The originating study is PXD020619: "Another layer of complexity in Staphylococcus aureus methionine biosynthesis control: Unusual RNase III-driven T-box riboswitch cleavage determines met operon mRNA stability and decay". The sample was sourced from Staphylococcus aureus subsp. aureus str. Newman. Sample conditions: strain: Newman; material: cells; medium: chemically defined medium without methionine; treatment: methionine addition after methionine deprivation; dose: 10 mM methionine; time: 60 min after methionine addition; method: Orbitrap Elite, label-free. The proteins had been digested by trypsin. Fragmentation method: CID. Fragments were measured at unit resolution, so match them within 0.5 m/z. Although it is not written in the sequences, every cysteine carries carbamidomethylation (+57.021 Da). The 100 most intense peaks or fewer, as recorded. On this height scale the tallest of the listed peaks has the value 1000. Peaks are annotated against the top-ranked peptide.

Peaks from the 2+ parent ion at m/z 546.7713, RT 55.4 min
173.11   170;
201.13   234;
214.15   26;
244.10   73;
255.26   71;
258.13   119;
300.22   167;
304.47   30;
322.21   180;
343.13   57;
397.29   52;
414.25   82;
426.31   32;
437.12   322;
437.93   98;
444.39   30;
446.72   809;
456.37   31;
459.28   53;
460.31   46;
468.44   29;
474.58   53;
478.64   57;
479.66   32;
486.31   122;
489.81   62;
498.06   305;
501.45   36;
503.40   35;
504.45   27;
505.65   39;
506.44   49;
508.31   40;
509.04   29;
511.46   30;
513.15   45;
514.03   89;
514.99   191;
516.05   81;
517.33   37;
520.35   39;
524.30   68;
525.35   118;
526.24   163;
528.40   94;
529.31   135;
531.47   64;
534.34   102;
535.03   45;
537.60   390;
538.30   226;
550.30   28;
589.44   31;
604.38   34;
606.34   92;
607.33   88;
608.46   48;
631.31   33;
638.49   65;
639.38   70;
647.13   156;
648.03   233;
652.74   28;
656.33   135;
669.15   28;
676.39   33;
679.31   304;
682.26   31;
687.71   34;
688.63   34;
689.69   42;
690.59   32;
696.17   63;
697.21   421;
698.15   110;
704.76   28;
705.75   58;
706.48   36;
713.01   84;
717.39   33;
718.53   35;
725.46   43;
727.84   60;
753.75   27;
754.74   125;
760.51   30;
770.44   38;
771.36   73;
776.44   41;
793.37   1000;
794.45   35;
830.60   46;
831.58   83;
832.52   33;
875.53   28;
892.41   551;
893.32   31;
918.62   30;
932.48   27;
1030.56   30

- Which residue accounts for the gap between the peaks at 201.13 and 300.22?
  For a gap of 99.09, the match is valine (V), with residue mass 99.07.

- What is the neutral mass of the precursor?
  By the relation M = (m/z − 1.00728) × 2, M is 1091.528 Da.

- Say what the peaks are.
  173.11 [a2], 201.13 [b2], 300.22 [b3], 322.21 [y2], 414.25 [b4], 437.12 [y3], 437.93 [y3 13C], 446.72 [y7++], 525.35 [b5-H2O], 526.24 [b5-NH3], 537.60 [precursor-H2O++], 550.30 [y4], 639.38 [b6-NH3], 656.33 [b6], 679.31 [y5], 771.36 [b7], 793.37 [y6], 794.45 [y6 13C], 892.41 [y7], 893.32 [y7 13C]

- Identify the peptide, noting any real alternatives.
  SLVNELDM[Oxidation]R, 0.99

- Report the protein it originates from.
  ABC transporter ATP-binding protein (NWMN_1867, A0A0H3K9G3), residues 164 to 172.

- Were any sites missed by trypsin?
  No.